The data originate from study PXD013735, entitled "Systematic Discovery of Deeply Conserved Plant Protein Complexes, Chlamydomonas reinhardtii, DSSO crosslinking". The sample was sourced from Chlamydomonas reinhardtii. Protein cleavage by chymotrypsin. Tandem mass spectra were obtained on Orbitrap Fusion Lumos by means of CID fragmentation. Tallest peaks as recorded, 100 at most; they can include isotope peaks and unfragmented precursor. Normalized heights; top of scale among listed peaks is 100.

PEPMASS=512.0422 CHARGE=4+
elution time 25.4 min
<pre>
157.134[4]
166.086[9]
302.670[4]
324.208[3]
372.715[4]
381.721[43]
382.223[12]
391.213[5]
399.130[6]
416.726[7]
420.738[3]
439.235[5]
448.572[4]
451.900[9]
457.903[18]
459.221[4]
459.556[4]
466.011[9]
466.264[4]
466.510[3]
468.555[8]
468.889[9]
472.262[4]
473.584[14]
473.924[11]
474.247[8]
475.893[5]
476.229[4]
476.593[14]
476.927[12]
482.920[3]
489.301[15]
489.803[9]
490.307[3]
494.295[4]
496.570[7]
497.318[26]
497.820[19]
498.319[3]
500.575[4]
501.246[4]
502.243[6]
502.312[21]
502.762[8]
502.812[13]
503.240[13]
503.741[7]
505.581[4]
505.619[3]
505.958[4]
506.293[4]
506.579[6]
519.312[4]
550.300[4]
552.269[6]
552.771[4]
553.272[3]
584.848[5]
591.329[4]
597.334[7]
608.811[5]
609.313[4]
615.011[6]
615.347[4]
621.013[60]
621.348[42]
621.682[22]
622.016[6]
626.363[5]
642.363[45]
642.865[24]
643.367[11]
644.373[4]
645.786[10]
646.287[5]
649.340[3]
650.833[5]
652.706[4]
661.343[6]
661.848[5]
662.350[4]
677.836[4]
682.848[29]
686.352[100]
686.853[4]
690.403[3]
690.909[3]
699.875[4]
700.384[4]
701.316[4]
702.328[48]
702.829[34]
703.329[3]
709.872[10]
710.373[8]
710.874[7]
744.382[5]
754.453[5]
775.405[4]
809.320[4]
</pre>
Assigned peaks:
621.013  y(17)³⁺
642.363  b(12)²⁺
381.721  y(7)²⁺
621.348  y(17)³⁺ iso1
642.865  b(12)²⁺ iso1
621.682  y(17)³⁺ iso2
382.223  y(7)²⁺ iso1
643.367  b(12)²⁺ iso2
466.011  y(17)⁴⁺
474.247  y(13)³⁺
597.334  y(16)³⁺
622.016  y(17)³⁺ iso3
439.235  y(8)²⁺
584.848  b(11)²⁺
608.811  y(11)-H2O²⁺
699.875  b(13)²⁺
157.134  a(2)
519.312  y(5)
372.715  y(7)-H2O²⁺
609.313  y(11)-H2O²⁺ iso1
466.264  y(17)⁴⁺ iso1
652.706  b(18)³⁺
324.208  y(6)²⁺
Possible peptides:
- AIAIKKVSELDDDKTKTVA (99%)
Error: -0.9 ppm
Backbone bonds with an ion: 8 of 18
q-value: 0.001
Species: Chlamydomonas reinhardtii
Precursor neutral mass: 2044.140 Da